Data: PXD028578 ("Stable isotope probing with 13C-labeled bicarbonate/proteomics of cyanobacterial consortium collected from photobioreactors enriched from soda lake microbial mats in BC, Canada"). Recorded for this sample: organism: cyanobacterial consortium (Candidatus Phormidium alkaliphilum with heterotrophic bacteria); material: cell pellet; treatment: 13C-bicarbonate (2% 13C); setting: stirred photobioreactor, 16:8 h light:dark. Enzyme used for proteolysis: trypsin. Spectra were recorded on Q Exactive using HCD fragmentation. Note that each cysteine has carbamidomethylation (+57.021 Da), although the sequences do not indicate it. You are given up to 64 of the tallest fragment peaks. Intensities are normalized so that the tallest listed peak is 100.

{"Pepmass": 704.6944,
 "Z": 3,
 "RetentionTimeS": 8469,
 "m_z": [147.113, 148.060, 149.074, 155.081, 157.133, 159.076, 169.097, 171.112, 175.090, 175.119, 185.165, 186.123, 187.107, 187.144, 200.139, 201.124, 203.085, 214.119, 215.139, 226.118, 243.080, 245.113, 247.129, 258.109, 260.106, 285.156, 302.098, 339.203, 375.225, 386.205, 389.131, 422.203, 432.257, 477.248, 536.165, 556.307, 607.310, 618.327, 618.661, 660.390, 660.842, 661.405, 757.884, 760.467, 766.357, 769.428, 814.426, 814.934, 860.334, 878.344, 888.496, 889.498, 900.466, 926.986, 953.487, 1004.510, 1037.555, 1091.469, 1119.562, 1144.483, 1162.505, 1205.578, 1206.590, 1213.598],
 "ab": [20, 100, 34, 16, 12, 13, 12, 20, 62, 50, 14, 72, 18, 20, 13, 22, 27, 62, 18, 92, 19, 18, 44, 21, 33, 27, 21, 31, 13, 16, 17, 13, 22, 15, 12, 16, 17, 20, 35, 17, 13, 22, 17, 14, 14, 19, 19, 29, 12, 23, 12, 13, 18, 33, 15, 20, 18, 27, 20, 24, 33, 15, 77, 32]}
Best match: MQPQLSTIGQQMSHLTGVR
Est. probability: 0.90
Alternatives: none close
Molecular formula: C88H150N28O28S2
Precursor error: -0.1 ppm
Bond coverage: 8 of 18
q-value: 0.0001
Residues the ladder does not order: M1-Q2, P3-Q4, S6-I8, G9-Q11, S13-L15, T16-V18
Labelled peaks: y1 (175.12); b2-NH3 (243.08); b2 (260.11); y4 (432.26); y11++ (607.31); y17+++ (618.33); y17+++ M+1 (618.66); y14++ (757.88); y7 (769.43); y15++ (814.43); y15++ M+1 (814.93); y8 (900.47); y17++ (926.99); y11 (1213.60)